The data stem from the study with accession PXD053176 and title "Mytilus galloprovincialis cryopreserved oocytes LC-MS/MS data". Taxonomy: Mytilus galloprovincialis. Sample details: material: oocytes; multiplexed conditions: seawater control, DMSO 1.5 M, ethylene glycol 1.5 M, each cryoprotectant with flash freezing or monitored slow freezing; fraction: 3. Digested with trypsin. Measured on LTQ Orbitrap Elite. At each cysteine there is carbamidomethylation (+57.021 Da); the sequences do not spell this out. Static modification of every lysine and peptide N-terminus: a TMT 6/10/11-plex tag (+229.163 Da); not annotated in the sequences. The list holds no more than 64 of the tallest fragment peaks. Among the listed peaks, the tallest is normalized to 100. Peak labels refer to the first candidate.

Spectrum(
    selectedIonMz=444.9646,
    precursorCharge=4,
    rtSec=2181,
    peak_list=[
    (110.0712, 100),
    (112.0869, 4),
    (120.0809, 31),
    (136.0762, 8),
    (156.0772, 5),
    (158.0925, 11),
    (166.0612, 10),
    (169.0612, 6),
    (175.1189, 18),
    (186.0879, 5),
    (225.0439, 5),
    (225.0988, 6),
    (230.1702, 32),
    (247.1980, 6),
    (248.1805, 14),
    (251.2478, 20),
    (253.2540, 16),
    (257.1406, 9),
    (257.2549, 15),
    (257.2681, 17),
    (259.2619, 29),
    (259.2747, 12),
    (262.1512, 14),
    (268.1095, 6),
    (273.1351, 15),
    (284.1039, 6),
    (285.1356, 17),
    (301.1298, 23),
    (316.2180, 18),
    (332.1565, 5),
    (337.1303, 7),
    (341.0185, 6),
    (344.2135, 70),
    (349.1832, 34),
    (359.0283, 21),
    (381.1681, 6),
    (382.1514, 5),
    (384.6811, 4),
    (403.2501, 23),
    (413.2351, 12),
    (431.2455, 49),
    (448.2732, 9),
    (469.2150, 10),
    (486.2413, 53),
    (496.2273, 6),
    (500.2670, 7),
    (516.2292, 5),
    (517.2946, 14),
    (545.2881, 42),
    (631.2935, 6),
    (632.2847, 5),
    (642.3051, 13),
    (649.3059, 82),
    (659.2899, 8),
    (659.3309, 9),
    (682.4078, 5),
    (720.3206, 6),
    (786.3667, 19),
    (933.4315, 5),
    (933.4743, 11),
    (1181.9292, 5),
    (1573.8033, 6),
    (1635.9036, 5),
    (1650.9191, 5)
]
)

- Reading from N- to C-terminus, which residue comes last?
  R = arginine.

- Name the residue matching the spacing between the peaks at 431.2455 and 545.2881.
  Observed 114.0426, residue mass 114.0429, matched to asparagine (N).

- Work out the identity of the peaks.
  110.07: imm. H
112.09: imm. R-NH3
120.08: imm. F
136.08: imm. Y
158.09: y1-NH3
175.12: y1
186.09: internal NA
225.10: internal HS
230.17: cleaved tag
257.14: internal FH-CO
262.15: y2
273.14: internal HY-CO
285.14: internal FH
301.13: internal HY
316.22: a1
332.16: y3-NH3
344.21: b1
349.18: y3
384.68: y6-H2O++
403.25: a2
413.24: b2-H2O
431.25: b2
469.22: y4-NH3
486.24: y4
517.29: a3
545.29: b3
631.29: y5-H2O
632.28: y5-NH3
642.31: b4-NH3
649.31: y5
659.33: b4
786.37: y6
933.43: y7

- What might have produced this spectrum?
  1) NSNNANFHYHSSR | 99%

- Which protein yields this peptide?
  Uncharacterized protein (MGAL_10B060635, A0A8B6GB76), residues 401 to 413.

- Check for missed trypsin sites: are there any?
  It has none.